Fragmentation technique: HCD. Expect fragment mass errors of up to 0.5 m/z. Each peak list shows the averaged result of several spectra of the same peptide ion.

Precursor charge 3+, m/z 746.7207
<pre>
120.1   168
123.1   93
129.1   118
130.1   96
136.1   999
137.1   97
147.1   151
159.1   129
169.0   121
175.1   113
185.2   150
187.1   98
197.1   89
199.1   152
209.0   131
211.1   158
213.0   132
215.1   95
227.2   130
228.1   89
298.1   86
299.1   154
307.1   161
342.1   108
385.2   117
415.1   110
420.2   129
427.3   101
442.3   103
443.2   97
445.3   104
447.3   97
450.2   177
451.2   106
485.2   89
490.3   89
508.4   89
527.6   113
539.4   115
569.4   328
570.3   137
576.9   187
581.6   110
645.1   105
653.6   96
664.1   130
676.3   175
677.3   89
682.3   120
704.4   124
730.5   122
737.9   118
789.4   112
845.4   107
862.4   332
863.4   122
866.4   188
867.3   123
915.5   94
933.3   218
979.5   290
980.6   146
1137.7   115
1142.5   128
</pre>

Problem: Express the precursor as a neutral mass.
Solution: 2237.140 Da, obtained as 3 × (m/z − 1.00728).

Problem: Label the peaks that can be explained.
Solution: y1 +K 147.1, y2 +C[+57.0215] 307.1, y3 +L 420.2, y6 +GNL 704.4, y8 +GT 862.4, y9 +A 933.3, b2 +SP 185.2, b3 +L 298.1, b5 +PI 508.4, b9 866.4, b10 +I 979.5, b11 +Y 1142.5, b12 2+ +Y 653.6, y1-H2O 129.1, y8-NH3 845.4, y9-H2O 915.5, b5-H2O or b10 2+ 490.3, imm. Y 136.1, y8 isotope 863.4, b9 isotope 867.3, b10 isotope 980.6

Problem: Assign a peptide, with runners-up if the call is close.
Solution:
1. SPLPIATDAIYYAGTGNLLC[+57.0215]K	99%

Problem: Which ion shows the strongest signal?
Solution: Ion: imm. Y. m/z: 136.1. Corresponds to the immonium ion of tyrosine.

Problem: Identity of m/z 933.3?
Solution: That's y9 at m/z 933.3, in other words the last 9 residues (AGTGNLLCK), charge 1+.